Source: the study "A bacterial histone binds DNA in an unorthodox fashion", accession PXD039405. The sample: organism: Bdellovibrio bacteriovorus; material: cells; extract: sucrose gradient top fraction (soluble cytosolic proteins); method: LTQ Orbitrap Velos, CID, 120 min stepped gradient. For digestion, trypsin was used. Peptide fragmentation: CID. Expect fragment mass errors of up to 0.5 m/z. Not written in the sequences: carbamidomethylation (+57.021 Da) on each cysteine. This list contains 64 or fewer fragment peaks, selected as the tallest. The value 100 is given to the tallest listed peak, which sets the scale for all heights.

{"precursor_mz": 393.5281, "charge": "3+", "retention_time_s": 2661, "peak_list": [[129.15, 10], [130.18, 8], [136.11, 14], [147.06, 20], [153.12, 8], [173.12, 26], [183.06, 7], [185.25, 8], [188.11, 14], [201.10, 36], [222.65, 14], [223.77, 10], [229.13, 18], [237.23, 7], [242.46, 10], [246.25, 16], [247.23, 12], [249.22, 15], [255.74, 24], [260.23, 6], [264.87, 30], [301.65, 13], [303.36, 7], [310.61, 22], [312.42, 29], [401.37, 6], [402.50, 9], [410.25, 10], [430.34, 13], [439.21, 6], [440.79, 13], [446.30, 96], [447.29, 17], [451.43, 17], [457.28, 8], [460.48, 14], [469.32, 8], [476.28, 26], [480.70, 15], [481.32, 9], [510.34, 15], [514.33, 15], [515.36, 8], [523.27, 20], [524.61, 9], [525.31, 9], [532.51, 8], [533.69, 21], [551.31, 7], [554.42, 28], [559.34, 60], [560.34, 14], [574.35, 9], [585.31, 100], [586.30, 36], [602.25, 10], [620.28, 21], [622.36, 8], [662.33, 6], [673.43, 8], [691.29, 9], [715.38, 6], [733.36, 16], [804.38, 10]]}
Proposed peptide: AM(ox)HTYLAPMK
Posterior probability: 0.99
Modifications: oxidation on M2
Chemical formula: C52H83N13O14S2
Theoretical neutral mass: 1177.5624 Da
Cleavages seen: 8 of 9
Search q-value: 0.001
Protein match: Uroporphyrinogen decarboxylase (B9G79_02225, A0A1Z3N4R5)
Protein positions: 291-300
Organism: Bdellovibrio bacteriovorus
Measured neutral mass: 1177.562 Da
Order not fixed by the main ion series: H3-T4
Fragment ions: y1-H2O 129.15, immonium Y 136.11, y1 147.06, y3^2 188.11, b2-H2O 201.10, b4^2 229.13, y2-H2O 260.23, b5-H2O^2 301.65, b5^2 310.61, b4-H2O 439.21, y4 446.30, y4 M+1 447.29, b8^2 451.43, b4 457.28, y8^2 480.70, y9^2 554.42, y5 559.34, y5 M+1 560.34, b5-H2O 602.25, b5 620.28, b6-H2O 715.38, b6 733.36, b7 804.38